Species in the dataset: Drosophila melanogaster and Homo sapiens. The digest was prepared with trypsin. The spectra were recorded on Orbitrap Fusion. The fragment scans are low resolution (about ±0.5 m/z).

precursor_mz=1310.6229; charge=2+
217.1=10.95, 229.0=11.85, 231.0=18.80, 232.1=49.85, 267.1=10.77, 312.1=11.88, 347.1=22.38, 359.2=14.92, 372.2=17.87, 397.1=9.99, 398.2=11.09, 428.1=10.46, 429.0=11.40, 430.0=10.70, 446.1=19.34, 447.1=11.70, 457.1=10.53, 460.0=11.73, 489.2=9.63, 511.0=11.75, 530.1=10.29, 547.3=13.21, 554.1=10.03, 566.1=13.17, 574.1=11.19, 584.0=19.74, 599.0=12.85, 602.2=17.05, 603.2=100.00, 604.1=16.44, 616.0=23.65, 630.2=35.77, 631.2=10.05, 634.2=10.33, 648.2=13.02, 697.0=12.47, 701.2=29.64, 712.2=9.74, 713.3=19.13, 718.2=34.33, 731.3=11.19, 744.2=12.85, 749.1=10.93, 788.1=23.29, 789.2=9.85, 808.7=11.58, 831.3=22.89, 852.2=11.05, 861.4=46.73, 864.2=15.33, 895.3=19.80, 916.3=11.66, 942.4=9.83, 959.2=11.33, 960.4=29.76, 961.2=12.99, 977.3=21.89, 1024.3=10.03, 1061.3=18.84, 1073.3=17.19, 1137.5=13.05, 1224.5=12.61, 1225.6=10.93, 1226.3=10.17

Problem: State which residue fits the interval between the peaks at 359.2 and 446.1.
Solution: Difference 86.9, in line with serine (S) (residue mass 87.0).

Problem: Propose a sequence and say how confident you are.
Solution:
1) MLNSTSNFVVESSYSIC(+57.02)AGLIDGR - 0.99

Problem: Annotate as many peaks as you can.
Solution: 217.1 (a2); 232.1 (y2); 347.1 (y3); 359.2 (b3); 428.1 (b4-H2O); 429.0 (b4-NH3); 446.1 (b4); 460.0 (y4); 530.1 (b5-NH3); 547.3 (b5); 630.2 (y6); 631.2 (y6 13C); 634.2 (b6); 701.2 (y7); 731.3 (b7-NH3); 861.4 (y8); 895.3 (b8); 977.3 (b9-NH3); 1061.3 (y10); 1224.5 (y11); 1225.6 (y11 13C)